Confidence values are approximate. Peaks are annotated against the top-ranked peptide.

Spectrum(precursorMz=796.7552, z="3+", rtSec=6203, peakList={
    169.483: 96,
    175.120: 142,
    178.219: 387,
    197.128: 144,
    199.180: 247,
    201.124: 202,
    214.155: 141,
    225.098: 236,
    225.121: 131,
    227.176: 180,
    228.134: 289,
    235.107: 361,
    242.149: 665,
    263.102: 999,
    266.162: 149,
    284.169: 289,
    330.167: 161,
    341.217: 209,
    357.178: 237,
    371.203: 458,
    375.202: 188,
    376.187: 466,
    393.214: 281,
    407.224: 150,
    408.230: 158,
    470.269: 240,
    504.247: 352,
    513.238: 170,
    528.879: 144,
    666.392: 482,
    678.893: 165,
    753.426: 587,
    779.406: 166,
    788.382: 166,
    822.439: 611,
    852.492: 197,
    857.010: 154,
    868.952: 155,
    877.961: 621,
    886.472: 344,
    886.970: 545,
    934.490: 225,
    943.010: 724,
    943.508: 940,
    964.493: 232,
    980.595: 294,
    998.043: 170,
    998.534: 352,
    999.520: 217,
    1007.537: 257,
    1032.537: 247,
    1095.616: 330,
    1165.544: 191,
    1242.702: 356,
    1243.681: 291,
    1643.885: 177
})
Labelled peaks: 284.169 -> y2, 371.203 -> y3, 470.269 -> y4, 666.392 -> y6, 753.426 -> y7, 852.492 -> y8, 980.595 -> y9, 1095.616 -> y10, 1643.885 -> y15, 822.439 -> y15++, 886.472 -> y16++, 943.010 -> y17++, 263.102 -> b2, 376.187 -> b3, 504.247 -> b4, 266.162 -> y2-H2O, 877.961 -> y16-NH3++, 934.490 -> y17-NH3++, 998.043 -> y18-H2O++, 998.534 -> y18-NH3++, 235.107 -> a2, 197.128 -> int PV, 214.155 -> int LQ-CO, 225.098 -> int SH, 228.134 -> int NL, 242.149 -> int LQ, 357.178 -> int DLQ, 375.202 -> int NLF, 886.970 -> y16++ isotope, 943.508 -> y17++ isotope
Proposed sequence: FDLQIQSSNLFDKVSPVVSHK 99%
Formula: C108H170N28O33
Calculated mass: 2387.2485 Da
Share of listed intensity explained: 69%
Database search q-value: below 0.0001
Source protein: Integrin alpha-V (ITGAV, P06756)
Protein positions: 743-763
Species: Homo sapiens
Precursor neutral mass: 2387.244 Da

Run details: Sample organism: Homo sapiens. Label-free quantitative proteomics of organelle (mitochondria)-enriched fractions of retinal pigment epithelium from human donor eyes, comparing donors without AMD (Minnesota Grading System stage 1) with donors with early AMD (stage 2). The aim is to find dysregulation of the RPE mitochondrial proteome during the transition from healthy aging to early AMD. The sample: material: retinal pigment epithelium, organelle-enriched fraction; clinical group: no AMD (Minnesota Grading System stage 1). Protein cleavage by trypsin. The mass spectrometer was Orbitrap Fusion Lumos.